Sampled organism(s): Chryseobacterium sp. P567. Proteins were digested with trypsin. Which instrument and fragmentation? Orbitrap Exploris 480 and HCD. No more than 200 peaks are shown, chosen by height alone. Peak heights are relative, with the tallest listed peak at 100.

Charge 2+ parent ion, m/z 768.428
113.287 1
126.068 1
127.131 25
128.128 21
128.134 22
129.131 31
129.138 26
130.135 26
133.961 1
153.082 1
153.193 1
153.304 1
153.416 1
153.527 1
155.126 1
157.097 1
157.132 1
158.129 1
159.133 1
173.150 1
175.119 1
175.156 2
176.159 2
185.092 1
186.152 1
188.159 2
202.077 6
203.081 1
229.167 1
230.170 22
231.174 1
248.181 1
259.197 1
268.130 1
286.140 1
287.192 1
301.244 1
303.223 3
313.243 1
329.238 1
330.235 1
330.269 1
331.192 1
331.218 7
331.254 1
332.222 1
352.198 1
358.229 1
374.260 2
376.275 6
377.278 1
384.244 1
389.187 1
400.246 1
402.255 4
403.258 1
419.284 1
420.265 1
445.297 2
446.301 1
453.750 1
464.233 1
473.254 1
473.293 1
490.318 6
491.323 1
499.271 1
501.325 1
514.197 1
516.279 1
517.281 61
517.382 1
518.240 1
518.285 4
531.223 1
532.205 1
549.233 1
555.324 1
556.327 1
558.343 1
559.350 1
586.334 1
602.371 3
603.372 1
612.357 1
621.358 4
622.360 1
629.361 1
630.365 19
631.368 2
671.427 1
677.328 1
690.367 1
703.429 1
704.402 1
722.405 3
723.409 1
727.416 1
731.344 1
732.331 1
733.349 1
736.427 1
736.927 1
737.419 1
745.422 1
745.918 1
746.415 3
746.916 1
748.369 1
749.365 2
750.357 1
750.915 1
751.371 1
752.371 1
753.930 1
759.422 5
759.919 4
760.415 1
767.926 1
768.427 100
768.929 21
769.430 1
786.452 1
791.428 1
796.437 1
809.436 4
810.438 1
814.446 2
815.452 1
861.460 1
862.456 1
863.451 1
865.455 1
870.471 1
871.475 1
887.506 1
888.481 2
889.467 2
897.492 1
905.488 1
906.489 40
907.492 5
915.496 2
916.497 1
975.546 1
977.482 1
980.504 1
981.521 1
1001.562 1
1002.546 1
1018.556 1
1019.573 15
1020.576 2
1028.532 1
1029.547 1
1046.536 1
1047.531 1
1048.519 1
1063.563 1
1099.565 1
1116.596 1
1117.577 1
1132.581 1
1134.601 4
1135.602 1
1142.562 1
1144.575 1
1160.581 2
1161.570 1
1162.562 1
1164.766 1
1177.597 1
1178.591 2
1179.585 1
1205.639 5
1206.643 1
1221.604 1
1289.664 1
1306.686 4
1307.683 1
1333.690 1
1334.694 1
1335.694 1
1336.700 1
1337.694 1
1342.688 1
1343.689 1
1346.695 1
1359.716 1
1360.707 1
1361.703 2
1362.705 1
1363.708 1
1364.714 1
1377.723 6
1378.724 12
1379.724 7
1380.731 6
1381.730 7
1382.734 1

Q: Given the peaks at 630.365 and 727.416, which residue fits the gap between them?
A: Spacing 97.051 -> proline (P), residue mass 97.053.

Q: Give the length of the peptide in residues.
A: It has 10 residues.

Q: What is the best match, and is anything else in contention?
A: (+229.16)-TADIPSTMNK(+229.16) - confident, 99%

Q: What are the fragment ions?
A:
| m/z | ion |
|---|---|
| 127.131 | reporter |
| 128.128 | reporter |
| 128.134 | reporter |
| 129.131 | reporter |
| 129.138 | reporter |
| 130.135 | reporter |
| 157.097 | int PS-CO |
| 185.092 | int PS |
| 230.170 | intact tag |
| 231.174 | intact tag iso1 |
| 268.130 | int PST-H2O |
| 286.140 | int PST |
| 303.223 | a(1) |
| 331.218 | b(1) |
| 332.222 | b(1) iso1 |
| 374.260 | a(2) |
| 376.275 | y(1) |
| 377.278 | y(1) iso1 |
| 384.244 | b(2)-H2O |
| 402.255 | b(2) |
| 403.258 | b(2) iso1 |
| 453.750 | y(6)^2 |
| 473.293 | y(2)-NH3 |
| 490.318 | y(2) |
| 491.323 | y(2) iso1 |
| 499.271 | b(3)-H2O |
| 517.281 | b(3) |
| 518.285 | b(3) iso1 |
| 531.223 | int PSTMN |
| 602.371 | a(4) |
| 603.372 | a(4) iso1 |
| 612.357 | b(4)-H2O |
| 621.358 | y(3) |
| 622.360 | y(3) iso1 |
| 630.365 | b(4) |
| 631.368 | b(4) iso1 |
| 704.402 | y(4)-H2O |
| 722.405 | y(4) |
| 723.409 | y(4) iso1 |
| 727.416 | b(5) |
| 759.422 | precursor-H2O^2 |
| 759.919 | precursor-H2O^2 iso1 |
| 760.415 | precursor-H2O^2 iso2 |
| 768.427 | precursor^2 |
| 768.929 | precursor^2 iso1 |
| 769.430 | precursor^2 iso2 |
| 786.452 | a(6) |
| 791.428 | y(5)-H2O |
| 796.437 | b(6)-H2O |
| 809.436 | y(5) |
| 810.438 | y(5) iso1 |
| 814.446 | b(6) |
| 815.452 | b(6) iso1 |
| 887.506 | a(7) |
| 888.481 | y(6)-H2O |
| 889.467 | y(6)-NH3 |
| 897.492 | b(7)-H2O |
| 906.489 | y(6) |
| 907.492 | y(6) iso1 |
| 915.496 | b(7) |
| 916.497 | b(7) iso1 |
| 1001.562 | y(7)-H2O |
| 1002.546 | y(7)-NH3 |
| 1019.573 | y(7) |
| 1020.576 | y(7) iso1 |
| 1028.532 | b(8)-H2O |
| 1046.536 | b(8) |
| 1047.531 | b(8) iso1 |
| 1116.596 | y(8)-H2O |
| 1117.577 | y(8)-NH3 |
| 1132.581 | a(9) |
| 1134.601 | y(8) |
| 1135.602 | y(8) iso1 |
| 1142.562 | b(9)-H2O |
| 1160.581 | b(9) |
| 1205.639 | y(9) |
| 1206.643 | y(9) iso1 |